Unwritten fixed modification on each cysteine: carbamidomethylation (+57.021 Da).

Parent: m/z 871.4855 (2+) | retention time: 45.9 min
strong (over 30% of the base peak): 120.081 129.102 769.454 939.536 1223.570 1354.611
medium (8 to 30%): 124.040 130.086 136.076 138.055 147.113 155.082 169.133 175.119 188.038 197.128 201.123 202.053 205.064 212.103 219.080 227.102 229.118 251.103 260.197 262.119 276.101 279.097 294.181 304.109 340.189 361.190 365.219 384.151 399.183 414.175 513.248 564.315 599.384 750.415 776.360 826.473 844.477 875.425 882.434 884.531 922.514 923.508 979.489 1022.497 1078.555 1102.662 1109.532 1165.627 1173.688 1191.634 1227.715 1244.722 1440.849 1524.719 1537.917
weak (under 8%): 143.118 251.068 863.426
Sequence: GM[Oxidation]PPVAAYLNIPEIIK, 99%
Mods: oxidation on M2
Calculated monoisotopic mass: 1740.9484 Da
Explained intensity: 34%
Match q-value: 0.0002
Residues the ladder does not order: G1-M2, P4-V5, Y8-I11, P12-I14
Identified fragments: 129.102 [y1-H2O], 130.086 [y1-NH3], 136.076 [Imm-Y], 147.113 [y1], 205.064 [b2], 260.197 [y2], 294.181 [internal-PPV], 340.189 [internal-IPE], 365.219 [internal-PPVA], 599.384 [y5], 769.454 [y14²⁺], 1102.662 [y9], 1173.688 [y10], 1227.715 [y11-NH3], 1244.722 [y11], 1440.849 [y13], 1537.917 [y14]

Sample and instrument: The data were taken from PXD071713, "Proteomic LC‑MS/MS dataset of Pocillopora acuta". Species: Pocillopora acuta. Sample details: material: whole larvae (pool of 10); time: planula larva. The digestion used trypsin. The mass spectrometer used was Q Exactive HF, with HCD as the fragmentation method.